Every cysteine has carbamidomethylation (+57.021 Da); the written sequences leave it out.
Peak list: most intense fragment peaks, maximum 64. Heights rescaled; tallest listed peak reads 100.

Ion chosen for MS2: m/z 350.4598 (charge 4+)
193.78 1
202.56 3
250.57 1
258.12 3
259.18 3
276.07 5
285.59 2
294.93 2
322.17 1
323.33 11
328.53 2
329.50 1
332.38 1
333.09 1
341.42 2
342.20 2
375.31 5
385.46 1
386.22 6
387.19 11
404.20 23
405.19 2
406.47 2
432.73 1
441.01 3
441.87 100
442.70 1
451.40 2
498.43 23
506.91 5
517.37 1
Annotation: y_2 +EK = 276.07; y_3 +Q = 404.20; y_3 2+ = 202.56; y_6 2+ +GAI = 323.33; b_7 2+ = 406.47; b_8 2+ +A = 441.87; b_9 2+ +I = 498.43; y_2-H2O = 258.12; y_3-H2O = 386.22; y_3-NH3 = 387.19; y_3 isotope = 405.19
Best match: LRNLRTGAIQEK (confidence 99%)
PTMs: none | Molecular formula: C59H107N21O18 | Error: -0.1 ppm | Matched intensity: 82% | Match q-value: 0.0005 | Protein: Elongation factor P (efp, P49778) | Protein's organism: Bacillus subtilis | Order taken from the database: L1-T6, E11-K12

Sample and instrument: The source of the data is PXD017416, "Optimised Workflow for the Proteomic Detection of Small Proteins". The specimen is from Bacillus subtilis subsp. subtilis str. 168. Sample conditions: strain: 168 trp+; material: cells; extract: Lys-C digest; method: LTQ Orbitrap Elite, CID. Method used for fragmentation: CID. Low-resolution MS/MS; allow 0.5 m/z on fragment masses.